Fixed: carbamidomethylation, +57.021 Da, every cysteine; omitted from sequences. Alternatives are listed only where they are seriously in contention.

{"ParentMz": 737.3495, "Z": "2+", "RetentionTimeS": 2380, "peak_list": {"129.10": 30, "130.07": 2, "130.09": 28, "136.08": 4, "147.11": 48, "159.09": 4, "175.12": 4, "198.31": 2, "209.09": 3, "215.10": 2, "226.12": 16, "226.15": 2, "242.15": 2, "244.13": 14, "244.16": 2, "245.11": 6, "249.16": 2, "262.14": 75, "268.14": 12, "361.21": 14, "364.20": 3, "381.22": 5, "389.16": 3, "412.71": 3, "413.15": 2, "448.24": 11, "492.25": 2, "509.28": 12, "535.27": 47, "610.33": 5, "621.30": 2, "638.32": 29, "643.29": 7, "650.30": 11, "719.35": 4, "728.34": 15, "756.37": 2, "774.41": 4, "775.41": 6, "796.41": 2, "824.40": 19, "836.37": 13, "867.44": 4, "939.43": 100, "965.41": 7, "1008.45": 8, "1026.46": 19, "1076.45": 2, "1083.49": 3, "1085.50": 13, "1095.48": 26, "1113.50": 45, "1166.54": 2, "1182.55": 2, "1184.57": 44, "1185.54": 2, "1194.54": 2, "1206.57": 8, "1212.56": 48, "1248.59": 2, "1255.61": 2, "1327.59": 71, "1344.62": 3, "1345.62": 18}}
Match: [-17.0265]-QRLQEWDSSVDK
Probability correct: 0.99
Modified residues: cyclisation to pyroglutamate on the N-terminus
Chemical formula: C63H96N18O23
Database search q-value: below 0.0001
Source protein: PCI domain-containing protein (SMACR_03510, A0A8S8ZHX5)
Location: 356-367
Order not fixed by the main ion series: Q1-R2
Assignments: y1-H2O at 129.10, y1-NH3 at 130.09, y1 at 147.11, imm W at 159.09, int VD at 215.10, int LQ at 242.15, y2-H2O at 244.13, y2-NH3 at 245.11, y2 at 262.14, b2 at 268.14, y3 at 361.21, b3-NH3 at 364.20, b3 at 381.22, int DSSV at 389.16, b6++ at 412.71, y4 at 448.24, b4-NH3 at 492.25, b4 at 509.28, y5 at 535.27, a5 at 610.33, b5-NH3 at 621.30, b5 at 638.32, y6 at 650.30, prec-H2O++ at 728.34, a6 at 796.41, b6 at 824.40, y7 at 836.37, b7 at 939.43, y8 at 965.41, b8-H2O at 1008.45, b8 at 1026.46, y9-NH3 at 1076.45, a9 at 1085.50, b9-H2O at 1095.48, b9 at 1113.50, a10 at 1184.57, b10 at 1212.56, b11 at 1327.59

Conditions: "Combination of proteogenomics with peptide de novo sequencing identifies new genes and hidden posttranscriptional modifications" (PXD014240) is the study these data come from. Source organism: Sordaria macrospora. Recorded for this sample: strain: R19027 (wild type); genotype: wild type; genome: PRJNA391581; material: mycelium; time: 7 days; medium: BMM liquid medium; method: trypsin digestion, pH 8. Proteolysis was carried out with trypsin.